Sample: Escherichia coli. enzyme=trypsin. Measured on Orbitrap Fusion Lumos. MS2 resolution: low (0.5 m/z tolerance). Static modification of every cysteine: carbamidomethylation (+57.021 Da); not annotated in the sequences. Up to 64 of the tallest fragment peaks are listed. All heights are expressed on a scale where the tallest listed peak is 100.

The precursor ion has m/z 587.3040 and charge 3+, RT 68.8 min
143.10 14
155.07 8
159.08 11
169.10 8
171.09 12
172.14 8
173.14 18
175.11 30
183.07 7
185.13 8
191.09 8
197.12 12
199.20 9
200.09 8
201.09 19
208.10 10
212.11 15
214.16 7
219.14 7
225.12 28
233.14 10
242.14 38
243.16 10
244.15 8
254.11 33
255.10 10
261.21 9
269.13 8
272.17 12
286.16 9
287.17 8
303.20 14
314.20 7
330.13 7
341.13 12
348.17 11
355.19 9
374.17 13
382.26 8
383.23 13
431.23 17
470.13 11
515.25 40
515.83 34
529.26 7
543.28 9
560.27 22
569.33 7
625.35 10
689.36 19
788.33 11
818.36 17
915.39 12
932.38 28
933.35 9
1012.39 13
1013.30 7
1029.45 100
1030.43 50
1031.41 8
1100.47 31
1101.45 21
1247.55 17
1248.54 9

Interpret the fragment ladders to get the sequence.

Precursor record: m/z 587.3040 | charge 3+ | neutral mass 1758.890 Da.

y ions in order from the C-terminus, measured from water plus a proton (19.018):
y1 175.11: +156.09 = R
y2 303.20: +128.09 = K/Q
y3 431.23: +128.03 = K/Q
y4 560.27: +129.04 = E
y5 689.36: +129.09 = E
y6 818.36: +129.00 = E
y7 932.38: +114.02 = N
y8 1029.45: +97.07 = P
y9 1100.47: +71.02 = A
y10 1247.55: +147.08 = F
Gap between the last y ion and the whole peptide (MH+): 512.35 = an unresolved gap

The steps fix [gap 512.35]FAPNEEE(K/Q)(K/Q)R, where a mass stands for residues that they leave open.

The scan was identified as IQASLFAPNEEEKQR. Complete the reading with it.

512.35 Da is IQASL, whose residues add up to 512.296.
The whole peptide comes to 1758.890 Da, against 1758.890 measured.

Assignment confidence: 99%
Ion assignments:
1029.45	y8
1030.43	y8+i
515.25	y8(2+)
242.14	b2
1100.47	y9
175.11	y1
225.12	b2-NH3
932.38	y7
560.27	y4
1101.45	y9+i
689.36	y5
818.36	y6
431.23	y3
1247.55	y10
303.20	y2
1012.39	y8-NH3
383.23	b4-NH3
915.39	y7-NH3
286.16	y2-NH3
543.28	y4-NH3
1248.54	y10+i
933.35	y7+i
382.26	b4-H2O
214.16	a2
1013.30	y8-NH3+i